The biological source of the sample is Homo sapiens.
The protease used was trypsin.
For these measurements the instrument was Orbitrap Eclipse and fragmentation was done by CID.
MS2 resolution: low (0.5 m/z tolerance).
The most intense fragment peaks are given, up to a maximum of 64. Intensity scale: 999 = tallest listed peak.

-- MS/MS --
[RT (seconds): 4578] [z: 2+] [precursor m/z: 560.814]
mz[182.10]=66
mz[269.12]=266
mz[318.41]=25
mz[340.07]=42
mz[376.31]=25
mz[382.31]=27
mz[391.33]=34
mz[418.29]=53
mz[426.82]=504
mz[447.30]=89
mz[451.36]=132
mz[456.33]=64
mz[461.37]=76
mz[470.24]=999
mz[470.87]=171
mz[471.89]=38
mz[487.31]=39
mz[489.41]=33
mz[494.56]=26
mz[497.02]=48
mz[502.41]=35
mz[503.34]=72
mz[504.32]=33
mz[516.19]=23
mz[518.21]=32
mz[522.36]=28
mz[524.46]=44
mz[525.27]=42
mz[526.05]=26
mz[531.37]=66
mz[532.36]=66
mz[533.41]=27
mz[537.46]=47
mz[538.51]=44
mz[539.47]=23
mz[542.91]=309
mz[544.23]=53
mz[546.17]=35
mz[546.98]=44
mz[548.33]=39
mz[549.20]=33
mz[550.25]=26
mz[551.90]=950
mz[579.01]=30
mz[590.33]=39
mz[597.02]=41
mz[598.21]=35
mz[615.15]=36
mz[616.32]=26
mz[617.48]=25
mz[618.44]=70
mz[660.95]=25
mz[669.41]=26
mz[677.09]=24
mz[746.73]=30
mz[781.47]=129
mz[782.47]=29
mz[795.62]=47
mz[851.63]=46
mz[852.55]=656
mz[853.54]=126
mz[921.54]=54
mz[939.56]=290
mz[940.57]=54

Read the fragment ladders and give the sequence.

Converting the precursor at m/z 560.814 (2+) to neutral mass gives 1119.613 Da.

y ladder, starting at 19.018 for water plus a proton, read from the C-terminus:
y1 182.10: +163.08 = Y
y2 269.12: +87.02 = S
y3 340.07: +70.95 = A
From the final y ion to the full peptide (MH+): 780.55 = a stretch of undetermined residues

b ladder as read from the N-terminus, with a proton (1.007) as the base:
b1 418.29: +417.28 = L/I with the terminal +304.21
b2 531.37: +113.08 = L/I
b3 618.44: +87.07 = S
b4 781.47: +163.03 = Y
b5 852.55: +71.08 = A
b6 939.56: +87.01 = S
Between the last b ion and the whole peptide (MH+ - H2O): 163.05 = Y

Calculated mass 1119.614 Da; matched peptide (tmtpro)-LLSYASY. The masses do not tell L from I, so that choice is not read from the ladders.

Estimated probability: 99%
Peak identities: y1 182.10, y2 269.12, y3 340.07, b1 418.29, b2 531.37, precursor-18^2 551.90, b3 618.44, b4 781.47, b4 M+1 782.47, b5 852.55, b5 M+1 853.54, b6-18 921.54, b6 939.56, b6 M+1 940.57